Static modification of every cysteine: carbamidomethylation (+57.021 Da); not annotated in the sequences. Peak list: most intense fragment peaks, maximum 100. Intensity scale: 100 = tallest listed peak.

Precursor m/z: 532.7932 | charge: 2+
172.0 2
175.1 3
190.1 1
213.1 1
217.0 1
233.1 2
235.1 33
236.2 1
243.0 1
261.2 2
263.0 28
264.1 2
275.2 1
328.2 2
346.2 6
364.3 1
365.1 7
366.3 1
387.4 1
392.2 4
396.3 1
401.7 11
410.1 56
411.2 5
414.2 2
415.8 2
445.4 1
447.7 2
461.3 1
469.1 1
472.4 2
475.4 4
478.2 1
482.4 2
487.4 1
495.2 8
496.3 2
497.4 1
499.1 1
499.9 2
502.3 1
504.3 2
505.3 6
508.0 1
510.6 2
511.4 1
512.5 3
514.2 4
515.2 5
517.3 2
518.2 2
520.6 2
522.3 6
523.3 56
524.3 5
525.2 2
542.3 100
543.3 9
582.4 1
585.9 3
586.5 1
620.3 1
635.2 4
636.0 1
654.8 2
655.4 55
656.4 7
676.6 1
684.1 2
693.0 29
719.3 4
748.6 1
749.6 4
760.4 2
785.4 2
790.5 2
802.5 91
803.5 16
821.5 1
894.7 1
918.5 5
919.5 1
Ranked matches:
#1 DFFLPVAQK - 0.99
Mods: none | Precursor error: +1.5 ppm | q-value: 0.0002 | Measured neutral mass: 1063.572 Da
Fragment matches: 542.3 is y5 | 802.5 is y7 | 410.1 is b3 | 523.3 is b4 | 655.4 is y6 | 235.1 is a2 | 263.0 is b2 | 803.5 is y7 iso1 | 401.7 is y7^2+ | 543.3 is y5 iso1 | 495.2 is a4 | 656.4 is y6 iso1 | 505.3 is b4-H2O | 346.2 is y3 | 411.2 is b3 iso1 | 918.5 is b8 | 392.2 is b3-H2O | 719.3 is b6 | 475.4 is y8^2+ | 790.5 is b7 | 919.5 is b8 iso1

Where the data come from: The biological material was derived from Mycobacterium tuberculosis variant bovis BCG. Sample conditions: strain: BCG; material: membrane vesicles; extract: SDS-PAGE in-gel tryptic digest. Protease for the digest: trypsin. The mass spectrometer was LTQ Orbitrap Velos Pro. Fragment tolerance: 0.5 m/z.